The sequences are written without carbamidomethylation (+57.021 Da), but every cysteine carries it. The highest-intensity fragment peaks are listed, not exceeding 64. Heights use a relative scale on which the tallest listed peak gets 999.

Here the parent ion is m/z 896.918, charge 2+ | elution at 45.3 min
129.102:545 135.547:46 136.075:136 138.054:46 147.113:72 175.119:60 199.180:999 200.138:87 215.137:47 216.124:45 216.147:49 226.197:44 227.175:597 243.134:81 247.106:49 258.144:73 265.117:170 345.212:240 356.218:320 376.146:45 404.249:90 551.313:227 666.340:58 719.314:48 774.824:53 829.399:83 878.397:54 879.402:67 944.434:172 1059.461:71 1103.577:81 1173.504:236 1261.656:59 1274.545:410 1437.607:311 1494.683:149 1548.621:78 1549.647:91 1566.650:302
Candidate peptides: {"IIEYTNDDYDFKEK": "99%"}
Formula: C81H117N17O29; Calculated mass: 1791.8203 Da; Cleavages seen: 11 of 13; Observed mass: 1791.821 Da; Order taken from the database: K12-E13
Peak labels:
129.102: y(1)-H2O
136.075: imm. Y
147.113: y(1)
199.180: a(2)
215.137: internal IE-CO
227.175: b(2)
243.134: internal IE
247.106: internal YT-H2O
258.144: y(2)-H2O
265.117: internal YT
356.218: b(3)
404.249: y(3)
551.313: y(4)
666.340: y(5)
719.314: y(11)²⁺
774.824: y(12)-H2O²⁺
829.399: y(6)
944.434: y(7)
1059.461: y(8)
1173.504: y(9)
1274.545: y(10)
1437.607: y(11)
1548.621: y(12)-H2O
1549.647: y(12)-NH3
1566.650: y(12)

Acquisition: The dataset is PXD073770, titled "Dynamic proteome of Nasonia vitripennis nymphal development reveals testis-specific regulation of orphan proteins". The origin of the sample is Nasonia vitripennis. The protease used was trypsin. Spectra from Q Exactive HF.